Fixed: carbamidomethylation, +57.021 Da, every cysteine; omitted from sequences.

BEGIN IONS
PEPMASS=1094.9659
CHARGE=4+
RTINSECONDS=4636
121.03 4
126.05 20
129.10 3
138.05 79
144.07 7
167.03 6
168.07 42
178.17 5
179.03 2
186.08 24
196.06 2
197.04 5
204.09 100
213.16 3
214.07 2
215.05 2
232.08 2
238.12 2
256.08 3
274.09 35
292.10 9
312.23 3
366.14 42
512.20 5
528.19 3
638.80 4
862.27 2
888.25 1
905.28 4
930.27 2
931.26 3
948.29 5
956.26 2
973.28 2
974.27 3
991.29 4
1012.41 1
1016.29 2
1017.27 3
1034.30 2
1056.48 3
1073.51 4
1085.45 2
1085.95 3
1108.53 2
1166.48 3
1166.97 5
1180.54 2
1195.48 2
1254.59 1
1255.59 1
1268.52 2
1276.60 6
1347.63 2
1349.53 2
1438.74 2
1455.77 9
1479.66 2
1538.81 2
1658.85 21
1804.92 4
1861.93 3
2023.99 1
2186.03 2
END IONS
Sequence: VLVAPPSEEAN[Glycan:HexNAc6Hex6Fuc1NeuAc2]TTK at M+2 (probable, 90%)
Formula: C175H288N24O103
Theoretical neutral mass: 4373.8036 Da
Intensity explained: 75%
Protein: Excitatory amino acid transporter 2 (Slc1a2, P43006)
Observed mass: 4375.834 Da (M+2 peak)
Order not fixed by the main ion series: V1-L2, P5-K14
Assignments: 129.10 (y1-H2O); 138.05 (HexNAc fragment); 144.07 (HexNAc fragment); 168.07 (HexNAc-2H2O); 186.08 (HexNAc-H2O); 204.09 (HexNAc); 213.16 (b2); 274.09 (NeuAc-H2O); 292.10 (NeuAc); 312.23 (b3); 366.14 (HexHexNAc); 512.20 (HexHexNAcFuc); 528.19 (Hex2HexNAc); 1056.48 (y10-NH3); 1073.51 (y10); 1455.77 (Y0); 1658.85 (Y1); 1804.92 (Y1+Fuc); 1861.93 (Y2); 2023.99 (Y3); 2186.03 (Y4)

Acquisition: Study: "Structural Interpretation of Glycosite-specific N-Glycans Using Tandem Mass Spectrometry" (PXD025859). Sample conditions: organism: Mus musculus; material: brain; treatment: untreated; extract: C18 desalting, MAX then HILIC glycopeptide enrichment. The peptides result from digestion with trypsin. Acquisition details: instrument Orbitrap Fusion Lumos, fragmentation HCD.